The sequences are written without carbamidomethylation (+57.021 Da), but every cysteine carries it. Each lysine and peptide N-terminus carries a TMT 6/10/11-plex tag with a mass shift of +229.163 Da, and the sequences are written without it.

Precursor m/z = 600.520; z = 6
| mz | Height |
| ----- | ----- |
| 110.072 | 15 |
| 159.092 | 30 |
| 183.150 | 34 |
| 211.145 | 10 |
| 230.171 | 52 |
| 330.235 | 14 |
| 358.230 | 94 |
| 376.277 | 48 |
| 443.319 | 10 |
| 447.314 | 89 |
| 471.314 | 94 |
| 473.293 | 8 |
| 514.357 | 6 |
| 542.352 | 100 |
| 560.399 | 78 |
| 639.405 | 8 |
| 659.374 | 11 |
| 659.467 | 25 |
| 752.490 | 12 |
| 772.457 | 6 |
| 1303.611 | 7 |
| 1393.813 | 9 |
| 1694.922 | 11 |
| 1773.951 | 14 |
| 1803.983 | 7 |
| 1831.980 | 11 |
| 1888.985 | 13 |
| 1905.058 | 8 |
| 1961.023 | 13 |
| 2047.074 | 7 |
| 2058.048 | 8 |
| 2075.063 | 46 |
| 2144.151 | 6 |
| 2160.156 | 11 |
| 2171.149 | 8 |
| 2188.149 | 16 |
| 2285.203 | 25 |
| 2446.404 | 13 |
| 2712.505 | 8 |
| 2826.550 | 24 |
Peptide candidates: {"QLAPIWDKLGETYKDHENIVIAK": 0.99}
Modified residues: only the fixed ones
Share of listed intensity explained: 78%
Backbone bonds with an ion: 12 of 22
From protein: Protein disulfide-isomerase (P4HB, P07237)
Species: Homo sapiens
Measured neutral mass: 3597.076 Da
Residues whose order the peaks leave open: W6-D15, H16-E17
Annotation:
Imm-H	110.07
Imm-W	159.09
internal PI-CO	183.15
internal PI	211.15
tag ion	230.17
y4(2+)	330.24
b1	358.23
y1	376.28
a2	443.32
y2	447.31
b2	471.31
internal DK	473.29
a3	514.36
b3	542.35
y3	560.40
b4	639.41
internal WDK	659.37
y4	659.47
b5	752.49
internal IWDK	772.46
b15	2446.40
b17	2712.51
b18	2826.55

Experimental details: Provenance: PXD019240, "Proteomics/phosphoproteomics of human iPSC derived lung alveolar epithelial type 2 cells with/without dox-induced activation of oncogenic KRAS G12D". Organism of origin: Homo sapiens. Experimental condition: strain: iPSC line with NKX2-1 GFP and SFTPC tdTomato reporters; material: iPSC-derived alveolar epithelial type 2 cells; genotype: doxycycline-inducible KRAS G12D in AAVS1; extract: whole proteome; tmt mix: doxycycline vs vehicle. Digestion protease: trypsin. The experiment used Q Exactive HF-X as its mass spectrometer. Processing: isotope clusters collapsed and converted to charge 1; other peaks left as measured.